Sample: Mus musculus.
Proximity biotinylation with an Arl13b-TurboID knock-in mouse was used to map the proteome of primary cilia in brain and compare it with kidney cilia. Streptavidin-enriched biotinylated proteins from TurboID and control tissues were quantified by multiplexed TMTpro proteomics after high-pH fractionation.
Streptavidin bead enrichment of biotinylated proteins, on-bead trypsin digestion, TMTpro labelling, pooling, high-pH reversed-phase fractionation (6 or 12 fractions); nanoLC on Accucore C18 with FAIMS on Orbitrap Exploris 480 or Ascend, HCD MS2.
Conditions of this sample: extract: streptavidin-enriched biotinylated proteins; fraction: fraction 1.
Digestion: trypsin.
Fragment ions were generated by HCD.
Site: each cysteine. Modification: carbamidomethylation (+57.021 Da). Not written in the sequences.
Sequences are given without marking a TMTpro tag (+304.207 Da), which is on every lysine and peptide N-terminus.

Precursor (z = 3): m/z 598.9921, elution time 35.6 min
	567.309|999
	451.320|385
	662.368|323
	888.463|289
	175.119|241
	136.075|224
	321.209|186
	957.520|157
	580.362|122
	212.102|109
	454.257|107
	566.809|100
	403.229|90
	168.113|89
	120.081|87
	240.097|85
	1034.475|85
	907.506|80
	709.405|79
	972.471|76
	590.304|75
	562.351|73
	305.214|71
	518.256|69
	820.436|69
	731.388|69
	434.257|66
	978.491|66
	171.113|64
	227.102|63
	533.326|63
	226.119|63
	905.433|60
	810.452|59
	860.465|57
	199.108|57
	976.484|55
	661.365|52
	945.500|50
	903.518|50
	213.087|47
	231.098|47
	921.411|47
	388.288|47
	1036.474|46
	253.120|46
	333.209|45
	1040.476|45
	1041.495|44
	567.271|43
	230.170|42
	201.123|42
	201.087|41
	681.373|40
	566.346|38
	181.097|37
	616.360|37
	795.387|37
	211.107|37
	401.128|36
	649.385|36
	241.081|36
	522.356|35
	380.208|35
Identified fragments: int(PT-CO) 171.113; int(PT-H2O) 181.097; int(PT) 199.108; int(TE-H2O) 213.087; int(EP) 227.102; int(TE) 231.098; cleaved tag 305.214; b1 434.257; y1 451.320; y5^2 454.257; b2 533.326; y2-H2O 562.351; y7^2 567.309; y2 580.362; b3 662.368; y3 709.405; y4 810.452; a5 860.465; b5 888.463; y5 907.506
Candidates:
#1 EVEPEPTEEK | 0.99
Modifications: only the fixed ones
Formula: C66[13C]14H129N13[15N]4O28
Calculated monoisotopic mass: 1793.9544 Da
Mass error: +0.0 ppm
From protein: Eukaryotic translation initiation factor 2 subunit 2 (Eif2s2, Q99L45)
Taxon: Mus musculus
Order taken from the database: P4-E5